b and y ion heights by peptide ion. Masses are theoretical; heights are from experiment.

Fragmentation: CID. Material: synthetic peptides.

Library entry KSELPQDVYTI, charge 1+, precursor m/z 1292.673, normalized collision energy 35
(458.261 : 5) <b_4>
(555.314 : 2) <b_5>
(610.308 : 1) <y_5>
(683.372 : 12) <b_6>
(738.367 : 1) <y_6>
(798.399 : 69) <b_7>
(835.420 : 99) <y_7>
(897.468 : 90) <b_8>
(948.504 : 21) <y_8>
(1060.531 : 100) <b_9>
(1077.546 : 3) <y_9>
(1161.579 : 71) <b_10>
(1164.578 : 6) <y_10>

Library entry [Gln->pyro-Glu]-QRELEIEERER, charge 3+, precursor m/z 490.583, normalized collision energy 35
(175.119 : 17) <y_1>
(230.635 : 22) <y_3++>
(268.140 : 11) <b_2>
(295.156 : 93) <y_4++>
(304.162 : 7) <y_2>
(359.678 : 6) <y_5++>
(397.183 : 5) <b_3>
(416.220 : 100) <y_6++>
(460.263 : 1) <y_3>
(480.741 : 20) <y_7++>
(510.267 : 12) <b_4>
(537.283 : 26) <y_8++>
(583.794 : 12) <b_9++>
(589.305 : 2) <y_4>
(601.804 : 28) <y_9++>
(639.310 : 60) <b_5>
(648.315 : 38) <b_10++>
(718.348 : 2) <y_5>
(752.394 : 9) <b_6>
(881.436 : 38) <b_7>
(1010.479 : 7) <b_8>

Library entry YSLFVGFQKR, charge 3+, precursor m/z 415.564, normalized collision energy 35
(251.103 : 12) <b_2>
(318.185 : 5) <y_5++>
(367.719 : 6) <y_6++>
(441.253 : 26) <y_7++>
(497.795 : 100) <y_8++>
(541.311 : 53) <y_9++>

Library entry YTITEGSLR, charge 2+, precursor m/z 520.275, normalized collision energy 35
(175.119 : 3) <y_1>
(265.118 : 28) <b_2>
(288.203 : 3) <y_2>
(375.235 : 6) <y_3>
(378.202 : 2) <b_3>
(388.219 : 12) <y_7++>
(432.257 : 41) <y_4>
(438.743 : 2) <y_8++>
(479.250 : 9) <b_4>
(561.299 : 31) <y_5>
(608.293 : 9) <b_5>
(662.347 : 85) <y_6>
(665.314 : 5) <b_6>
(752.346 : 2) <b_7>
(775.431 : 100) <y_7>
(865.430 : 1) <b_8>
(876.479 : 7) <y_8>

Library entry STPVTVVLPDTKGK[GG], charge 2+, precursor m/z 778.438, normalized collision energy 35
(261.156 : 1) <y_1>
(318.177 : 1) <y_2>
(385.208 : 2) <b_4>
(446.272 : 2) <y_3>
(486.256 : 1) <b_5>
(547.320 : 9) <y_4>
(585.324 : 4) <b_6>
(586.338 : 2) <y_10++>
(648.364 : 17) <b_13++>
(662.347 : 3) <y_5>
(684.393 : 56) <b_7>
(734.922 : 2) <y_13++>
(759.400 : 100) <y_6>
(797.477 : 4) <b_8>
(872.484 : 42) <y_7>
(971.552 : 42) <y_8>
(1009.556 : 1) <b_10>
(1070.620 : 10) <y_9>
(1171.668 : 9) <y_10>
(1238.699 : 2) <b_12>
(1295.721 : 2) <b_13>

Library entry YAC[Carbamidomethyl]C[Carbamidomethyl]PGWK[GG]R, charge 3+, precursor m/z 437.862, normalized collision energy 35
(175.119 : 5) <y_1>
(209.132 : 1) <y_2++>
(235.108 : 21) <b_2>
(302.172 : 5) <y_3++>
(330.682 : 2) <y_4++>
(379.209 : 16) <y_5++>
(395.138 : 8) <b_3>
(417.257 : 30) <y_2>
(459.224 : 14) <y_6++>
(539.240 : 100) <y_7++>
(555.169 : 17) <b_4>
(569.234 : 2) <b_8++>
(574.758 : 31) <y_8++>
(603.336 : 18) <y_3>
(660.358 : 5) <y_4>
(709.243 : 6) <b_6>
(757.410 : 19) <y_5>
(917.441 : 2) <y_6>

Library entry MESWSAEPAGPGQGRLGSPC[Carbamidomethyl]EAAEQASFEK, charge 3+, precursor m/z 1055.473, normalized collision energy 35
(423.224 : 1) <y_3>
(510.256 : 1) <y_4>
(581.293 : 1) <y_5>
(683.801 : 4) <y_12++>
(692.271 : 2) <b_6>
(709.352 : 1) <y_6>
(727.317 : 1) <y_13++>
(771.344 : 1) <b_15++>
(812.370 : 1) <y_15++>
(821.313 : 6) <b_7>
(827.886 : 2) <b_16++>
(838.394 : 2) <y_7>
(856.396 : 1) <b_17++>
(890.420 : 4) <y_16++>
(899.912 : 3) <b_18++>
(909.431 : 2) <y_8>
(918.366 : 4) <b_8>
(980.468 : 2) <y_9>
(989.403 : 4) <b_9>
(1011.471 : 3) <y_19++>
(1028.454 : 4) <b_20++>
(1046.425 : 3) <b_10>
(1088.508 : 16) <y_21++>
(1109.511 : 2) <y_10>
(1124.027 : 2) <y_22++>
(1164.013 : 11) <b_23++>
(1172.553 : 100) <y_23++>
(1228.534 : 5) <b_24++>
(1237.074 : 18) <y_24++>
(1272.593 : 15) <y_25++>
(1292.563 : 1) <b_25++>
(1316.109 : 21) <y_26++>
(1328.558 : 4) <b_13>
(1366.594 : 5) <y_12>
(1371.598 : 1) <b_27++>
(1453.626 : 9) <y_13>
(1509.653 : 1) <b_29++>
(1510.648 : 2) <y_14>

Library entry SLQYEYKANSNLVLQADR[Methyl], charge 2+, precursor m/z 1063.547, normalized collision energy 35
(329.182 : 3) <b_3>
(375.199 : 7) <y_3>
(492.245 : 5) <b_4>
(503.257 : 10) <y_4>
(616.341 : 24) <y_5>
(621.288 : 10) <b_5>
(671.875 : 5) <y_12++>
(715.410 : 16) <y_6>
(753.407 : 11) <y_13++>
(755.880 : 2) <b_13++>
(784.351 : 12) <b_6>
(817.928 : 2) <y_14++>
(828.494 : 11) <y_7>
(876.452 : 1) <b_15++>
(899.460 : 23) <y_15++>
(912.446 : 4) <b_7>
(942.537 : 14) <y_8>
(963.489 : 12) <y_16++>
(969.484 : 2) <b_17++>
(983.483 : 28) <b_8>
(1020.031 : 5) <y_17++>
(1029.569 : 31) <y_9>
(1097.526 : 12) <b_9>
(1143.612 : 60) <y_10>
(1184.558 : 3) <b_10>
(1214.649 : 100) <y_11>
(1298.601 : 3) <b_11>
(1342.744 : 48) <y_12>
(1411.685 : 7) <b_12>
(1505.807 : 33) <y_13>
(1510.754 : 9) <b_13>
(1623.838 : 7) <b_14>
(1634.850 : 8) <y_14>
(1751.896 : 5) <b_15>
(1797.913 : 3) <y_15>
(1822.933 : 2) <b_16>
(1937.960 : 12) <b_17>